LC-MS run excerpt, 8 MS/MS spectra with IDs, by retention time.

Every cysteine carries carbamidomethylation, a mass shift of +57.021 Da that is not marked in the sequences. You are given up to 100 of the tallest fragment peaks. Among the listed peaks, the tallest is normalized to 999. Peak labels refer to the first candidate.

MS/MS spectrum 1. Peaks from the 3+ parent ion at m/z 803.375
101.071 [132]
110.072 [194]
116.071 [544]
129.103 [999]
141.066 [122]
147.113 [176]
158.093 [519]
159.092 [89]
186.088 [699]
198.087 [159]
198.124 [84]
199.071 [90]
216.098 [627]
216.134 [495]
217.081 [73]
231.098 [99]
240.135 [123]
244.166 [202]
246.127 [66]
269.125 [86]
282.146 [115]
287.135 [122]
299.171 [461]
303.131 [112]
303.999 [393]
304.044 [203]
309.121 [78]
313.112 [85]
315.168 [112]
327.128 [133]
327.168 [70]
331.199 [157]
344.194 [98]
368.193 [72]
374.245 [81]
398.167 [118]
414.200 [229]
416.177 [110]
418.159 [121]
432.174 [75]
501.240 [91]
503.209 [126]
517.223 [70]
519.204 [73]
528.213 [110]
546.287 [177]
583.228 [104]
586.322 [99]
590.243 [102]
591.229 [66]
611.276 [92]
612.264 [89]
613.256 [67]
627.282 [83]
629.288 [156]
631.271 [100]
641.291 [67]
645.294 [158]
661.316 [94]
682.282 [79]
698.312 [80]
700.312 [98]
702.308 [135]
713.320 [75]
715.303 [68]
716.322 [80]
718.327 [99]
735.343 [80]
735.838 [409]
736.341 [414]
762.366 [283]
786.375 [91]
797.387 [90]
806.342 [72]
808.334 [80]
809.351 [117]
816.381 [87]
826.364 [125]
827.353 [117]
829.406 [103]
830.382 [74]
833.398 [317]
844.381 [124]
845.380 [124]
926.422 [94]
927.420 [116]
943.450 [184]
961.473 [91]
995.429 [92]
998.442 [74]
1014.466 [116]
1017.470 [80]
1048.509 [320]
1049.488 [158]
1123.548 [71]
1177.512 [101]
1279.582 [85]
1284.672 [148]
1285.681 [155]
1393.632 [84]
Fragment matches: 116.071 (y1 +P), 244.166 (y2 +K), 331.199 (y3 +S), 546.287 (y5 +SQ), 661.316 (y6 +D), 762.366 (y7 +T), 833.398 (y8 +A), 186.088 (b2 +NA), 299.171 (b3 +L), 414.200 (b4 +D), 629.288 (b6 +SQ), 716.322 (b7 +S), 844.381 (b8 +Q), 943.450 (b9 +V), 816.381 (y8-NH3), 282.146 (b3-NH3), 611.276 (b6-H2O), 612.264 (b6-NH3), 698.312 (b7-H2O), 826.364 (b8-H2O), 827.353 (b8-NH3), 926.422 (b9-NH3), 158.093 (a2), 269.125 (int. ANT-H2O), 287.135 (int. ANT), 303.131 (int. SQS), 315.168 (int. SQV), 344.194 (int. QSK), 416.177 (int. ANTE), 418.159 (int. DSQS), 432.174 (int. NTES), 101.071 (imm Q), 845.380 (b8 iso1), 927.420 (b9-NH3 iso1)
Proposed peptide: NALDSQSQVANTESQATDSQSKP picked at isotope +2 - 98%

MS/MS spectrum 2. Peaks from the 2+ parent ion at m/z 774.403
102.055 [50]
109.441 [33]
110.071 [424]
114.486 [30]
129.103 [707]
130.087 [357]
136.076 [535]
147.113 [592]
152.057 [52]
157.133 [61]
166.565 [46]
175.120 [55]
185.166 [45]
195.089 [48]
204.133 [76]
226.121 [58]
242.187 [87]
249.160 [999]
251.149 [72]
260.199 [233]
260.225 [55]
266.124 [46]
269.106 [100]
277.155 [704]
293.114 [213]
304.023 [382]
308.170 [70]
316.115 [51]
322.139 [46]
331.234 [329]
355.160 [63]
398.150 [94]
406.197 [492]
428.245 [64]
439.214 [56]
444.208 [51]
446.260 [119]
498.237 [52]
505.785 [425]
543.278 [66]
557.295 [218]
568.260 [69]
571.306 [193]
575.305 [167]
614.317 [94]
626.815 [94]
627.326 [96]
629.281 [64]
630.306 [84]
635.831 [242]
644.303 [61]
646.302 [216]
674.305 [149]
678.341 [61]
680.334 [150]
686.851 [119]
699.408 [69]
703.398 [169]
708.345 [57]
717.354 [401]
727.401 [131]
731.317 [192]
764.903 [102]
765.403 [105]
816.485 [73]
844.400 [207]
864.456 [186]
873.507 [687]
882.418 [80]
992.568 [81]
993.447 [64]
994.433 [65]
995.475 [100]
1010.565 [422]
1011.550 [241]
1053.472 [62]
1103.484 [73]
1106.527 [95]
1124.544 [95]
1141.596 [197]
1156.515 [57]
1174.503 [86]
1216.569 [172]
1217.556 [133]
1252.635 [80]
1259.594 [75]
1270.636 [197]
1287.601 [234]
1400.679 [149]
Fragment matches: 147.113 (y1 +K), 260.199 (y2 +L), 331.234 (y3 +A), 446.260 (y4 +D), 575.305 (y5 +E), 703.398 (y6 +K), 816.485 (y7 +L), 873.507 (y8 +G), 1010.565 (y9 +H), 505.785 (y9²⁺), 1141.596 (y10 +M), 571.306 (y10²⁺), 1270.636 (y11 +E), 635.831 (y11²⁺), 717.354 (y12²⁺ +Y), 277.155 (b2 +IY), 406.197 (b3 +E), 674.305 (b5 +MH), 731.317 (b6 +G), 844.400 (b7 +L), 1216.569 (b10 +KED), 1287.601 (b11 +A), 644.303 (b11²⁺), 1400.679 (b12 +L), 129.103 (y1-H2O), 130.087 (y1-NH3), 242.187 (y2-H2O), 428.245 (y4-H2O), 557.295 (y5-H2O), 992.568 (y9-H2O), 1252.635 (y11-H2O), 626.815 (y11-H2O²⁺), 708.345 (y12-H2O²⁺), 249.160 (a2), 646.302 (a5), 764.903 (p-H2O²⁺), 195.089 (int. HG), 269.106 (int. MH), 293.114 (int. YE), 308.170 (int. HGL), 316.115 (int. EDA), 398.150 (int. EMH), 439.214 (int. MHGL), 444.208 (int. KEDA), 102.055 (imm E), 110.071 (imm H), 136.076 (imm Y), 765.403 (p-H2O²⁺ iso1)
Proposed peptide: IYEMHGLKEDALK picked at isotope +1 - 99%

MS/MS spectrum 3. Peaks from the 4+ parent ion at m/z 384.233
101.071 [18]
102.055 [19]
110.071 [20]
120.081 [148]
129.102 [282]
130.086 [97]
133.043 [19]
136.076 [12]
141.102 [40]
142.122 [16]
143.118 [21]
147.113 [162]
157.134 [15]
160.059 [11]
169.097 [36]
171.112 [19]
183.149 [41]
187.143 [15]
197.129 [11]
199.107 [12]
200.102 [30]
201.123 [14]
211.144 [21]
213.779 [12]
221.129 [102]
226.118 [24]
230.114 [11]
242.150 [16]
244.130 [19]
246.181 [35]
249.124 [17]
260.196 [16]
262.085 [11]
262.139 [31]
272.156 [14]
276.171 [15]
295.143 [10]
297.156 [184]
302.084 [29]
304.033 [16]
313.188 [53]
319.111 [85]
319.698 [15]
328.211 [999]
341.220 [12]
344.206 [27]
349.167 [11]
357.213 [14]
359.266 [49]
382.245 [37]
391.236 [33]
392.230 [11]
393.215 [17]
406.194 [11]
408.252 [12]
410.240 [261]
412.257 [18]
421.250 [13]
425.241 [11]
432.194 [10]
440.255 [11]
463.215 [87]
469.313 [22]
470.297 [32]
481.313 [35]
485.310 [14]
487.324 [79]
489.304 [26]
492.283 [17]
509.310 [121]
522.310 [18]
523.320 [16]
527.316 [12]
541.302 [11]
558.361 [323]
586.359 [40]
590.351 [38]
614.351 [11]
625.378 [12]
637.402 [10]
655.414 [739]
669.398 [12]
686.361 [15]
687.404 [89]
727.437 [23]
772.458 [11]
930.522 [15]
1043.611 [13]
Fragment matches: 147.113 (y1 +K), 260.196 (y2 +L), 489.304 (y4 +TQ), 590.351 (y5 +T), 687.404 (y6 +P), 344.206 (y6²⁺), 408.252 (y7²⁺ +K), 930.522 (y8 +D), 1043.611 (y9 +L), 522.310 (y9²⁺), 586.359 (y10²⁺ +K), 391.236 (y10³⁺), 440.255 (y11³⁺ +F), 425.241 (b11³⁺), 129.102 (y1-H2O), 130.086 (y1-NH3), 669.398 (y6-H2O), 197.129 (b2-H2O), 187.143 (a2), 101.071 (imm Q), 120.081 (imm F)
Proposed peptide: LTFKLDKPTTQLK picked at isotope +1 - 99%

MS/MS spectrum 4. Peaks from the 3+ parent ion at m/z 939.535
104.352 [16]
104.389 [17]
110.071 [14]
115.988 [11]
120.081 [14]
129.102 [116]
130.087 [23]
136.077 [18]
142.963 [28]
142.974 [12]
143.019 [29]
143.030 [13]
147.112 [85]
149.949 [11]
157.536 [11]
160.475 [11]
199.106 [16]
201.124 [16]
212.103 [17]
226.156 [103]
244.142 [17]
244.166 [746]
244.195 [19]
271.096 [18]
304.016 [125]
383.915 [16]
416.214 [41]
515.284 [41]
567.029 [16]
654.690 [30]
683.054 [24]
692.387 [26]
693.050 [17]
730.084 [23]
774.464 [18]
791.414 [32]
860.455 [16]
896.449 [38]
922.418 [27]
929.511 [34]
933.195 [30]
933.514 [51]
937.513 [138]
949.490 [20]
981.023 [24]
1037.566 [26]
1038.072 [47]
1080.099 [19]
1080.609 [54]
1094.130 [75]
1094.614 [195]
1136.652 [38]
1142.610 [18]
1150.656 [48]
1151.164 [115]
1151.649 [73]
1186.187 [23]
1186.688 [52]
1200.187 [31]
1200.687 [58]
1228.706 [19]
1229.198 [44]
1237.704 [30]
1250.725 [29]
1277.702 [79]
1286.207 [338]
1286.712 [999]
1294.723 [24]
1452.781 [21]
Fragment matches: 147.112 (y1 +K), 244.166 (y2 +P), 416.214 (y4 +GD), 515.284 (y5 +V), 774.464 (b14²⁺), 937.513 (b17²⁺ +PND), 981.023 (b18²⁺ +S), 1037.566 (b19²⁺ +L), 1094.130 (b20²⁺ +L), 1150.656 (b21²⁺ +I), 1200.187 (b22²⁺ +V), 1228.706 (b23²⁺ +G), 1286.207 (b24²⁺ +D), 129.102 (y1-H2O), 130.087 (y1-NH3), 226.156 (y2-H2O), 1277.702 (b24-NH3²⁺), 933.195 (p-NH3³⁺), 110.071 (imm H), 1038.072 (b19²⁺ iso1), 1151.164 (b21²⁺ iso1), 1200.687 (b22²⁺ iso1), 1229.198 (b23²⁺ iso1), 1286.712 (b24²⁺ iso1)
Proposed peptide: RGELLLSSHSVVIRPNDSLLIVGDPK picked at isotope +2 - 90%

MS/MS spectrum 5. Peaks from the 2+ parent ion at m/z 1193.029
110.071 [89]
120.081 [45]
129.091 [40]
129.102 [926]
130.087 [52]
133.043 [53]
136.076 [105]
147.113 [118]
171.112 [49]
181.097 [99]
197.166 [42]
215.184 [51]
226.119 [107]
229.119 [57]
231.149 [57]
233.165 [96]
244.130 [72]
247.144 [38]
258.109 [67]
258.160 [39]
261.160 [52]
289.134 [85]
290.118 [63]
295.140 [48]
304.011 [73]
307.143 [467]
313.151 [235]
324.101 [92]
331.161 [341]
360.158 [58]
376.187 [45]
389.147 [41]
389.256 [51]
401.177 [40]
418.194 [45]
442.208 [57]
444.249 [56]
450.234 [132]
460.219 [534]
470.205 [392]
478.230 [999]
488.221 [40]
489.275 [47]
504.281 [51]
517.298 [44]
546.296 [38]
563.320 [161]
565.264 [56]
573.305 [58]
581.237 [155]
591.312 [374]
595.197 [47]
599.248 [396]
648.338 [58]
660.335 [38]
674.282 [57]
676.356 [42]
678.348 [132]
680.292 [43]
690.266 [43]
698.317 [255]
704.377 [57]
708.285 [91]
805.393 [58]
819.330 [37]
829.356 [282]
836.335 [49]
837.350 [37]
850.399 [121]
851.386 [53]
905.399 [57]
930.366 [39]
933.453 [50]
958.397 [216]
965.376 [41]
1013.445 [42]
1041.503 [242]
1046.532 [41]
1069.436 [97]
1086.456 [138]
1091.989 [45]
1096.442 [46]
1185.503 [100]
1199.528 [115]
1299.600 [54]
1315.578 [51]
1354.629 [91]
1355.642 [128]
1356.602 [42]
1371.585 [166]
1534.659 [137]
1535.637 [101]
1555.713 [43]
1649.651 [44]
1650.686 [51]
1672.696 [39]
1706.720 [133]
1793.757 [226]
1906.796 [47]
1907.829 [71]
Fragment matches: 147.113 (y1 +K), 307.143 (y2 +C), 470.205 (y3 +Y), 599.248 (y4 +E), 698.317 (y5 +V), 829.356 (y6 +M), 958.397 (y7 +E), 1086.456 (y8 +Q), 1199.528 (y9 +I), 1371.585 (y11 +GD), 1534.659 (y12 +Y), 1649.651 (y13 +D), 1706.720 (y14 +G), 1793.757 (y15 +S), 1906.796 (y16 +I), 331.161 (b3 +SDK), 478.230 (b4 +F), 591.312 (b5 +I), 678.348 (b6 +S), 850.399 (b8 +GD), 1013.445 (b9 +Y), 1185.503 (b11 +GD), 1555.713 (b14 +IQE), 129.102 (y1-H2O), 130.087 (y1-NH3), 289.134 (y2-H2O), 290.118 (y2-NH3), 581.237 (y4-H2O), 1069.436 (y8-NH3), 313.151 (b3-H2O), 460.219 (b4-H2O), 573.305 (b5-H2O), 660.335 (b6-H2O), 450.234 (a4), 563.320 (a5), 229.119 (int. DI), 233.165 (int. FI-CO), 244.130 (int. DK), 258.109 (int. QE), 261.160 (int. FI), 324.101 (int. YC), 360.158 (int. EMV), 389.147 (int. QEM), 389.256 (int. KFI), 504.281 (int. DKFI), 120.081 (imm F), 133.043 (imm C(cam)), 136.076 (imm Y)
Proposed peptide: SDKFISGDYGDIQEMVEYCK picked at isotope +1 - 99%

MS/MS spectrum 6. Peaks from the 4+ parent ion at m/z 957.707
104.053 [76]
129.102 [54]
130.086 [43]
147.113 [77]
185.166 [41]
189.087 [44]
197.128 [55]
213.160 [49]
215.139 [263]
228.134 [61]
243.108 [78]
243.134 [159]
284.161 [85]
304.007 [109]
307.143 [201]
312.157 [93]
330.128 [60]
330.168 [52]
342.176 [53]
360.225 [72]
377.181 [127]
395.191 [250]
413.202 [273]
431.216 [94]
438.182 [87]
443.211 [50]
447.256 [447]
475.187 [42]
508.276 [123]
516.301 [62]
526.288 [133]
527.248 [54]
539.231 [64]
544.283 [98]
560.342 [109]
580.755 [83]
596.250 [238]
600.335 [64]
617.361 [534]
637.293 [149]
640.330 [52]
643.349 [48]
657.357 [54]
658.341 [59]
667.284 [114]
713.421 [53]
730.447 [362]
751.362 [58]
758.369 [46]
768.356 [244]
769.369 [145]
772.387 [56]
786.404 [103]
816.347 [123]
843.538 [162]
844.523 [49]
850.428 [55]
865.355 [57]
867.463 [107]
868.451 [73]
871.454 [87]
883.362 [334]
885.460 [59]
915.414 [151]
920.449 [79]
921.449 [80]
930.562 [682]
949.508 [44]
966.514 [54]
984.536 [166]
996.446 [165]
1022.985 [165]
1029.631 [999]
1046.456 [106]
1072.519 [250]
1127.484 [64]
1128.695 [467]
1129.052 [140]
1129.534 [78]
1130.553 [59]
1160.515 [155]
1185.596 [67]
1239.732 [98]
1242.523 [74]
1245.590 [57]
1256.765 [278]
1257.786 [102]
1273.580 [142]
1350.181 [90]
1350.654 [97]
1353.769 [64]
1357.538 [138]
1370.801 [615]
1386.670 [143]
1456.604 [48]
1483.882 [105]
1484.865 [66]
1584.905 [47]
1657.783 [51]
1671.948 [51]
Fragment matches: 147.113 (y1 +K), 307.143 (y2 +C), 438.182 (y3 +M), 539.231 (y4 +T), 596.250 (y5 +G), 667.284 (y6 +A), 883.362 (y8 +DT), 996.446 (y9 +I), 1127.484 (y10 +M), 1242.523 (y11 +D), 1357.538 (y12 +D), 1456.604 (y13 +V), 816.347 (b7), 915.414 (b8 +V), 1046.456 (b9 +M), 1160.515 (b10 +N), 580.755 (b10²⁺), 1273.580 (b11 +I), 637.293 (b11²⁺), 1386.670 (b12 +I), 1657.783 (b15 +GDV), 1022.985 (b19²⁺), 1072.519 (b20²⁺ +V), 1129.052 (b21²⁺ +I), 1185.596 (b22²⁺ +L), 1350.181 (b25²⁺ +VDD), 129.102 (y1-H2O), 130.086 (y1-NH3), 865.355 (y8-H2O), 1245.590 (a11), 330.128 (int. VDD), 443.211 (int. LVDD), 475.187 (int. DDMI), 104.053 (imm M)
Proposed peptide: ERANESEVMNIIGDVSGKDVILVDDMIDTAGTMCK picked at isotope +2 - 99%

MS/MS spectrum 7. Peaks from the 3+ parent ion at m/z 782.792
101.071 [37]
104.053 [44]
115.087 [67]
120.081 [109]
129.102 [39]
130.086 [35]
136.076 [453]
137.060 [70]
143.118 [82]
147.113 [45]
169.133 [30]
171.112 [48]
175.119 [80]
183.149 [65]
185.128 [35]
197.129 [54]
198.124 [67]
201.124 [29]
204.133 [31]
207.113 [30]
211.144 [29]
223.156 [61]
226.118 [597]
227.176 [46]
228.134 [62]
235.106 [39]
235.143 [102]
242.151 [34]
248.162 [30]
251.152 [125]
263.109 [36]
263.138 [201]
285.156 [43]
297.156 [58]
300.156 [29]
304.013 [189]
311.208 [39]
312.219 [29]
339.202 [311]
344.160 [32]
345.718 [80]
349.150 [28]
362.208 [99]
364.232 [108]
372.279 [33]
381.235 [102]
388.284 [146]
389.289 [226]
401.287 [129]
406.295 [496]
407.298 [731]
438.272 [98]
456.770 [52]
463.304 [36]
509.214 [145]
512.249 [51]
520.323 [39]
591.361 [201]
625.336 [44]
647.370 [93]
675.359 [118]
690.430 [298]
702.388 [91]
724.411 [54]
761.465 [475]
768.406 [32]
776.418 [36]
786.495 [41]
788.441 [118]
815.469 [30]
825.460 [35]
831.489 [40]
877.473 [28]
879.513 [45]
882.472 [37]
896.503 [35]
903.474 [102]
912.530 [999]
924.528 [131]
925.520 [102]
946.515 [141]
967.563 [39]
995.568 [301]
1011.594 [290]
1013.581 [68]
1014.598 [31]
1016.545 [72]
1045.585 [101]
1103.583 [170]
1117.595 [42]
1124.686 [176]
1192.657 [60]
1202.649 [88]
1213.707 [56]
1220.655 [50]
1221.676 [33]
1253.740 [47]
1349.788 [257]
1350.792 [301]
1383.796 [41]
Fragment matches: 175.119 (y1 +R), 401.287 (y3 +II), 702.388 (y5 +WD), 815.469 (y6 +I), 912.530 (y7 +P), 456.770 (y7²⁺), 1011.594 (y8 +V), 1124.686 (y9 +I), 1349.788 (y11 +PQ), 251.152 (b2 +HI), 364.232 (b3 +I), 463.304 (b4 +V), 520.323 (b5 +G), 591.361 (b6 +A), 690.430 (b7 +V), 345.718 (b7²⁺), 761.465 (b8 +A), 381.235 (b8²⁺), 924.528 (b9 +Y), 995.568 (b10 +A), 1220.655 (b12 +PQ), 1202.649 (b12-H2O), 223.156 (a2), 228.134 (int. VGA), 242.151 (int. AVA), 297.156 (int. APQ), 339.202 (int. PQI), 438.272 (int. PQIV), 512.249 (int. PIWD), 625.336 (int. PIWDI), 101.071 (imm Q), 136.076 (imm Y), 1350.792 (y11 iso1)
Proposed peptide: HIIVGAVAYAPQIVPIWDIIR picked at isotope +2 - 98%

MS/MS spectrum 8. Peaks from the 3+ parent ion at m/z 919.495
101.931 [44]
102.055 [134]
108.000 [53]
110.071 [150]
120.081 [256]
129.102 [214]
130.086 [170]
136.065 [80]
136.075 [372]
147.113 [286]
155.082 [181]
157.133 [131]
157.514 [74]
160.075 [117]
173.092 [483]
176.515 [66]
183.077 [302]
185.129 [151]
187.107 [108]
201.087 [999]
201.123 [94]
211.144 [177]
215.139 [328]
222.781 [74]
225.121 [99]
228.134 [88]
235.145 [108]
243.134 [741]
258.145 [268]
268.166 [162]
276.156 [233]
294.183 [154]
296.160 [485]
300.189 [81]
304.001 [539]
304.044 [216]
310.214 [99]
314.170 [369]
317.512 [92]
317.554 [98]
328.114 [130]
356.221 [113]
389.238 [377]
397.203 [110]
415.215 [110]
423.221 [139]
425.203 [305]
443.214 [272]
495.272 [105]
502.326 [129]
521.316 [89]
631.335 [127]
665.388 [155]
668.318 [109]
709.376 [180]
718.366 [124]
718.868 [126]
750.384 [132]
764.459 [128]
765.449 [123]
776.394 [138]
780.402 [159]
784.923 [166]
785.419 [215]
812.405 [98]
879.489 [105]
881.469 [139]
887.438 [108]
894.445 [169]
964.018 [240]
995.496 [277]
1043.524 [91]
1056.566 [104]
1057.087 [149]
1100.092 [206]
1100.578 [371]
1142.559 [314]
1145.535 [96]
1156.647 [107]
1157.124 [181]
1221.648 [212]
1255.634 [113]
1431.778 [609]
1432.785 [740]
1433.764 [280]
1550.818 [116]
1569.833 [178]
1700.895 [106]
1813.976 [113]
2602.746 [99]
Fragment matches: 147.113 (y1 +K), 276.156 (y2 +E), 389.238 (y3 +L), 502.326 (y4 +L), 665.388 (y5 +Y), 764.459 (y6 +V), 879.489 (y7 +D), 1431.778 (y12), 784.923 (y13²⁺ +H), 1056.566 (y18²⁺), 1100.092 (y19²⁺ +S), 1156.647 (y20²⁺ +L), 201.087 (b2 +EA), 314.170 (b3 +L), 443.214 (b4 +E), 129.102 (y1-H2O), 130.086 (y1-NH3), 258.145 (y2-H2O), 1550.818 (y13-H2O), 183.077 (b2-H2O), 296.160 (b3-H2O), 425.203 (b4-H2O), 102.055 (a1), 173.092 (a2), 356.221 (int. LEL), 495.272 (int. LLMH), 110.071 (imm H), 136.075 (imm Y), 785.419 (y13²⁺ iso1), 1432.785 (y12 iso1)
Proposed peptide: EALELSSVLLMHPENLVDVYLLEK picked at isotope +2 - 90%; or EALELSSVLLMHPEN[Deamidated]LVDVYLLEK picked at isotope +1 - 10%

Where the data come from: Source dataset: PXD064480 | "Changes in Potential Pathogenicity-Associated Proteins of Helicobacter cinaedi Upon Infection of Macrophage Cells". Species: Helicobacter cinaedi CCUG 18818 = ATCC BAA-847. Conditions of this sample: strain: ATCC BAA-847. The enzyme used for digestion was trypsin. Mass spectrometer: Q Exactive HF.